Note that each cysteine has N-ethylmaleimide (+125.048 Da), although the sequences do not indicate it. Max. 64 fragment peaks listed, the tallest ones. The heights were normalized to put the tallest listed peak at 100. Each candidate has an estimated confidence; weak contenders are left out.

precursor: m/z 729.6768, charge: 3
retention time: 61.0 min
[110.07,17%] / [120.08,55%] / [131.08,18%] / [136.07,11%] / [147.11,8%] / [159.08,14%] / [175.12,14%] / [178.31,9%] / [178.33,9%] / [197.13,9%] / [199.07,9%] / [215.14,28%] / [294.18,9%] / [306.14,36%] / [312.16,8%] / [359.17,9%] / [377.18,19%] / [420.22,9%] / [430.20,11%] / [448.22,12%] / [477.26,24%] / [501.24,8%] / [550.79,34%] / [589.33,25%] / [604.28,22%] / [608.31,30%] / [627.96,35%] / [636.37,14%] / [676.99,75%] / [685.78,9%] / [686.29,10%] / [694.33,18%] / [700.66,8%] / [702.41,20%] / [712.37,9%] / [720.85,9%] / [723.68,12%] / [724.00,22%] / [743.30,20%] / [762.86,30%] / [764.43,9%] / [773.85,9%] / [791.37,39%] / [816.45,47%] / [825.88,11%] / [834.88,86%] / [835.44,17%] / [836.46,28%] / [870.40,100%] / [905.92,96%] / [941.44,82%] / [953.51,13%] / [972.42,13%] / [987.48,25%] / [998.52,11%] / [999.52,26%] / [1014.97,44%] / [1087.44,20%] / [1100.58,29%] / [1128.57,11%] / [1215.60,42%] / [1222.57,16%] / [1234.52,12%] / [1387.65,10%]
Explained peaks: y1 (175.12) | y5 (589.33) | y6 (702.41) | y7 (816.45) | y8 (953.51) | y8^2 (477.26) | y9 (1100.58) | y9^2 (550.79) | y10 (1215.60) | y10^2 (608.31) | y12 (1387.65) | y12^2 (694.33) | y13^2 (762.86) | y14^2 (791.37) | y15^2 (834.88) | y16^2 (870.40) | y17^2 (905.92) | y18^2 (941.44) | y18^3 (627.96) | y19^2 (1014.97) | y19^3 (676.99) | b2 (159.08) | b3 (306.14) | b4 (377.18) | b5 (448.22) | b11 (972.42) | b12 (1087.44) | b14^2 (686.29) | b15^2 (743.30) | y15-H2O^2 (825.88) | b4-H2O (359.17) | b5-H2O (430.20) | b6-H2O (501.24) | a2 (131.08) | a5 (420.22) | precursor-NH3^3 (724.00) | int. IT-H2O (197.13) | int. IT (215.14) | H immonium (110.07) | F immonium (120.08)
Best hit: SAFAAASGHGDDFHNITELAR (secure)
Mods: none | Monoisotopic mass: 2186.0141 Da | Precursor error: -2.5 ppm | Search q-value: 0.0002 | Precursor neutral mass: 2186.009 Da | Order taken from the database: S1-A2, G10-D11, T17-A20

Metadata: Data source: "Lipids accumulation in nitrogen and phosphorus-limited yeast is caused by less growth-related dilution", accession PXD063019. Organisms in this study: Yarrowia lipolytica and Rhodotorula toruloides. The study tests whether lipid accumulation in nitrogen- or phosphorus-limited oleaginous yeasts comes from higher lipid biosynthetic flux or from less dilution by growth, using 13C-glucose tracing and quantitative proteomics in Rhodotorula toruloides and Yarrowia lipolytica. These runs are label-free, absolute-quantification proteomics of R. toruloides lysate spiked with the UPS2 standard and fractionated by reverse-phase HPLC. Experimental condition: strain: IFO0880; material: cells; method: label-free data-dependent acquisition, Orbitrap Fusion Lumos. The proteins underwent trypsin digestion. Ion dissociation was performed by HCD.